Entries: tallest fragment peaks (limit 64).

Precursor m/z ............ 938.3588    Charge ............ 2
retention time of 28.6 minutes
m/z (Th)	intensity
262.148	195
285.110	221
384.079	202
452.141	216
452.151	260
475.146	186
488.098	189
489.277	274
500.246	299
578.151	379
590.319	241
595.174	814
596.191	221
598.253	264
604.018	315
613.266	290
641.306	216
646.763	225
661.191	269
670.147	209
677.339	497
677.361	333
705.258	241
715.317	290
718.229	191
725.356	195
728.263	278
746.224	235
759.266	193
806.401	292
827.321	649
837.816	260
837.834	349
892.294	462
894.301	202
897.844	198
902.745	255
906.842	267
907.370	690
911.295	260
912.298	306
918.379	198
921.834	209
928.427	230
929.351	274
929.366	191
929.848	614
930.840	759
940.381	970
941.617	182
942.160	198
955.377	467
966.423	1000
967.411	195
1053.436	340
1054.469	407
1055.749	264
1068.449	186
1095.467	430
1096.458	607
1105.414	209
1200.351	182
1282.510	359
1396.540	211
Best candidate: SNMM[Oxidation]DWEC[Carbamidomethyl]ESTNISR (85%); or SNM[Oxidation]MDWEC[Carbamidomethyl]ESTNISR (10%)
The fragments leave the site open.
Theoretical neutral mass: 1874.7233 Da
Precursor error: -10.8 ppm
Fragment annotation for the first candidate: 966.423: y(8)+, 595.174: b(5)+, 929.848: precursor-NH3++, 892.294: b(7)-H2O+, 1095.467: y(9)+, 578.151: b(5)-NH3+, 837.834: y(13)++, 677.361: y(6)+, 806.401: y(7)+, 489.277: y(4)+, 590.319: y(5)+, 262.148: y(2)+, 929.366: precursor-H2O++

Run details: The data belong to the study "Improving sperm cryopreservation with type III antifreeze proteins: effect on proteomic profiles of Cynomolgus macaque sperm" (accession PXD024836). The sample: organism: Macaca fascicularis; material: sperm. For digestion, trypsin was used. These spectra were measured on timsTOF Pro.